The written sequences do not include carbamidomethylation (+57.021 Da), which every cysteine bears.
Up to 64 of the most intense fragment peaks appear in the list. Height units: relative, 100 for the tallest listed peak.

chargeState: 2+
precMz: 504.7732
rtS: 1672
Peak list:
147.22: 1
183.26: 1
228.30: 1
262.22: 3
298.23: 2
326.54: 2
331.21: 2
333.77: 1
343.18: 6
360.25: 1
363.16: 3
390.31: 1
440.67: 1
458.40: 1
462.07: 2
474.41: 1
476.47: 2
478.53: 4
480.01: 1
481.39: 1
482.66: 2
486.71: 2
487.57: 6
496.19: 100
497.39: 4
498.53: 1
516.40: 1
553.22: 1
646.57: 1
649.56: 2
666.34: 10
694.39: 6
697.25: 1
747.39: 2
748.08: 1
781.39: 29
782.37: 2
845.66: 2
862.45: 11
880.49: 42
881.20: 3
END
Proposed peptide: KVDW[+3.9949]LTDK, probability 90%
PTMs: oxidation to kynurenine on W4; Monoisotopic mass: 1007.5288 Da; Mass error: +3.1 ppm; Share of listed intensity explained: 76%; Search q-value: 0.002; Measured neutral mass: 1007.532 Da
Peak labels: 262.22 y2 | 363.16 y3 | 666.34 y5 | 781.39 y6 | 880.49 y7 | 343.18 b3 | 862.45 b7 | 496.19 prec-18^2 | 782.37 y6 isotope

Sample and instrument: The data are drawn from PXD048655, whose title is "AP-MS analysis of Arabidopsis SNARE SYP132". The biological material was derived from Arabidopsis thaliana. Peptides were generated by digestion with trypsin. Fragmentation was carried out by CID, with LTQ Orbitrap Elite as the instrument. Fragment tolerance: 0.5 m/z.